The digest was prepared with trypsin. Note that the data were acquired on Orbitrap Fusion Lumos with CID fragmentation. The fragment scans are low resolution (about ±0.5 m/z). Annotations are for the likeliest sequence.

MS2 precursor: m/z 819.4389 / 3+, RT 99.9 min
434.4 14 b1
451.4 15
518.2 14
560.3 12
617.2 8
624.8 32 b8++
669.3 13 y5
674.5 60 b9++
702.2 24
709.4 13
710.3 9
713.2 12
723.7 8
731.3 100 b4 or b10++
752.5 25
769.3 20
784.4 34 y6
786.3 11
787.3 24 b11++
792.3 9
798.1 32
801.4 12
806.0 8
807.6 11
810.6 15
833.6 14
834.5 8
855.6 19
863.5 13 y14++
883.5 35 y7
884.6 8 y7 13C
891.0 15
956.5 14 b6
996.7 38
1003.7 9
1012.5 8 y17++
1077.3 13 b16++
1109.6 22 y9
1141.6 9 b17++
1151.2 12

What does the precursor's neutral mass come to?
The calculation (m/z − 1.00728) × 3 returns 2455.295 Da.

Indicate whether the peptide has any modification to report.
Yes, the peptide bears a TMTpro tag on the N-terminus.

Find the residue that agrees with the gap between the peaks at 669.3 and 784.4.
The gap amounts to 115.1; the matching residue is aspartate (D) at residue mass 115.0.

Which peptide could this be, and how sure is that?
(+304.21)-EPSLPQYEVLIVDEVHER (99%)

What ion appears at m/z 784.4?
At m/z 784.4 the ion is y6, which denotes the last 6 residues (DEVHER), charge 1+.

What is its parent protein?
Probable ATP-dependent RNA helicase DHX34 (DHX34, Q14147), residues 267 to 284.

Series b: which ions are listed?
b1, b6, b8, b9, b11, b16 and b17.